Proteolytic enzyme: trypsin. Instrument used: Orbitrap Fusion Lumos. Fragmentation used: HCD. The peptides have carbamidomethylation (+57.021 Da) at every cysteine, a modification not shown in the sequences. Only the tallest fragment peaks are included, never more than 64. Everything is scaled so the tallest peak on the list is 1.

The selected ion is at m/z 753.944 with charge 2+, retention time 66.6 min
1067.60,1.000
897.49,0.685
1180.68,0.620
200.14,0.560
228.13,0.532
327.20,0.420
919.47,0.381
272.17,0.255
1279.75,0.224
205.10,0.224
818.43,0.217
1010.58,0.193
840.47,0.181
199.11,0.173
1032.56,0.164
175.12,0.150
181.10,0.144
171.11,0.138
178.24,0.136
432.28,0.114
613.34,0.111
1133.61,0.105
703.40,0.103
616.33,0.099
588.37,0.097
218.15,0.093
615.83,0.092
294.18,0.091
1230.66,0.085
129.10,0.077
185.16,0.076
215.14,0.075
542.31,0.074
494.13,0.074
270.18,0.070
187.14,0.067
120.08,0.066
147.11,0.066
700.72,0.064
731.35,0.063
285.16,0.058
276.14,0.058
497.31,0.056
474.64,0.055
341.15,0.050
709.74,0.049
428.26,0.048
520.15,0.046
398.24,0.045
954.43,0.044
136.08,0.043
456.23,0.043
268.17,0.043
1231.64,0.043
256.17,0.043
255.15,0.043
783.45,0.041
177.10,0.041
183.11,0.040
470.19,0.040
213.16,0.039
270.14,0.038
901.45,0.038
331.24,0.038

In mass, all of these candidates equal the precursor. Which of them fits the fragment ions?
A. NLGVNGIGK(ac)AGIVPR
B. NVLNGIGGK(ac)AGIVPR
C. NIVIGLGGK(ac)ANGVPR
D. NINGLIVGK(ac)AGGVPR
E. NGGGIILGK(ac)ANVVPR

C
The number of matched b and y ions is 5 for A, 4 for B, 15 for C, 6 for D and 2 for E.

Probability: 0.90
Explained peaks: 171.11 [int IG], 175.12 [y1], 185.16 [int IV-CO], 200.14 [a2], 213.16 [int IV], 228.13 [b2], 255.15 [y2-NH3], 270.18 [int VIG], 272.17 [y2], 285.16 [int GGK(ac)], 327.20 [b3], 398.24 [int LGGK(ac)], 428.26 [y4], 497.31 [b5], 542.31 [y5], 613.34 [y6], 783.45 [y7], 840.47 [y8], 897.49 [y9], 1010.58 [y10], 1067.60 [y11], 1180.68 [y12], 1279.75 [y13]